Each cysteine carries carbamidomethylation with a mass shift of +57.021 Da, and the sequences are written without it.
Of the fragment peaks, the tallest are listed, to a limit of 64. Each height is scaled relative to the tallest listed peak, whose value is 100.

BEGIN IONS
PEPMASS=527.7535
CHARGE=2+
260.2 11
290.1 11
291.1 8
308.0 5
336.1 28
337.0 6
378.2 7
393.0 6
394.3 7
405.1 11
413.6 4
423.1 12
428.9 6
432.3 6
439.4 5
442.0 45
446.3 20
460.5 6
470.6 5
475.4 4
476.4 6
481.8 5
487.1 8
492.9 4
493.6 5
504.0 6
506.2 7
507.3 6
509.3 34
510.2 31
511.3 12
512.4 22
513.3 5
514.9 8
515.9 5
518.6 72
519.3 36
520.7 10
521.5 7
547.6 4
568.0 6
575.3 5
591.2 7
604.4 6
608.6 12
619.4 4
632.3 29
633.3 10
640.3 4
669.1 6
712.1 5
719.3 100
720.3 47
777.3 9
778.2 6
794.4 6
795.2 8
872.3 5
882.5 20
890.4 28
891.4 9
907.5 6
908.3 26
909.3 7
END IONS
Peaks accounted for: 260.2 = y(2); 446.3 = y(3); 632.3 = y(4); 719.3 = y(5); 882.5 = y(6); 442.0 = y(6)++; 336.1 = b(3); 423.1 = b(4); 795.2 = b(6); 908.3 = b(7); 405.1 = b(4)-H2O; 591.2 = b(5)-H2O; 777.3 = b(6)-H2O; 890.4 = b(7)-H2O; 518.6 = prec-H2O++; 633.3 = y(4) 13C; 720.3 = y(5) 13C; 778.2 = b(6)-H2O 13C; 891.4 = b(7)-H2O 13C; 909.3 = b(7) 13C
Candidate: DGYSWWIK [99%]
Formula: C52H67N11O13 | Share of listed intensity explained: 58% | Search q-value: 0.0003 | Species: Ceratopteris richardii | Measured neutral mass: 1053.492 Da

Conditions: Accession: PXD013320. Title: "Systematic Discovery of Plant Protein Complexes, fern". This sample is of Ceratopteris richardii origin. Protease for the digest: trypsin. Instrument used: Orbitrap Fusion. Expect fragment mass errors of up to 0.5 m/z.